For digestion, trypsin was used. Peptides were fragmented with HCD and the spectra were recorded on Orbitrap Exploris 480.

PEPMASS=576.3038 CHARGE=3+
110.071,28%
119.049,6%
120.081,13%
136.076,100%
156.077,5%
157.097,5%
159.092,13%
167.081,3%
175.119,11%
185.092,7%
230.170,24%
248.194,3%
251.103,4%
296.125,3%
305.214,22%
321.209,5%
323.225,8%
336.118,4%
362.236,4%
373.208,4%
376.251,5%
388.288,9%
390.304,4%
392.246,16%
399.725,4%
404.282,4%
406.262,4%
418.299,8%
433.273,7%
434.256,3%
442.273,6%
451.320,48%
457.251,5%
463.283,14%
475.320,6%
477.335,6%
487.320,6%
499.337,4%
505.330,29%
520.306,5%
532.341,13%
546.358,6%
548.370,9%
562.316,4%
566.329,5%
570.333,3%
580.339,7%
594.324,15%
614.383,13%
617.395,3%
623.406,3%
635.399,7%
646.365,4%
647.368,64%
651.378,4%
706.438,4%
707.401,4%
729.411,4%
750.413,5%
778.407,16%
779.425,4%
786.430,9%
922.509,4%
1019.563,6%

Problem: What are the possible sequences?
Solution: [TMTpro]-LNDMYGDYK[TMTpro]
Conf.: high

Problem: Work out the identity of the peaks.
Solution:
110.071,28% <?>
119.049,6% <?>
120.081,13% <?>
136.076,100% <immonium Y>
156.077,5% <?>
157.097,5% <?>
159.092,13% <?>
167.081,3% <?>
175.119,11% <?>
185.092,7% <?>
230.170,24% <?>
248.194,3% <?>
251.103,4% <?>
296.125,3% <?>
305.214,22% <whole tag>
321.209,5% <?>
323.225,8% <?>
336.118,4% <int YGD>
362.236,4% <?>
373.208,4% <?>
376.251,5% <?>
388.288,9% <?>
390.304,4% <a1>
392.246,16% <?>
399.725,4% <?>
404.282,4% <?>
406.262,4% <?>
418.299,8% <b1>
433.273,7% <?>
434.256,3% <?>
442.273,6% <?>
451.320,48% <y1>
457.251,5% <?>
463.283,14% <?>
475.320,6% <?>
477.335,6% <?>
487.320,6% <?>
499.337,4% <?>
505.330,29% <?>
520.306,5% <?>
532.341,13% <b2>
546.358,6% <?>
548.370,9% <?>
562.316,4% <?>
566.329,5% <?>
570.333,3% <?>
580.339,7% <?>
594.324,15% <?>
614.383,13% <y2>
617.395,3% <?>
623.406,3% <?>
635.399,7% <?>
646.365,4% <?>
647.368,64% <b3>
651.378,4% <?>
706.438,4% <?>
707.401,4% <?>
729.411,4% <y3>
750.413,5% <a4>
778.407,16% <b4>
779.425,4% <?>
786.430,9% <y4>
922.509,4% <?>
1019.563,6% <?>
Likely interfering peptide: [TMTpro]-GTMIPSEAPLLHR/3 at m/z 575.99, with 175.119 y1, 463.283 b2, 594.324 b3, 635.399 y5, 706.438 y6, 922.509 y8, 1019.563 y9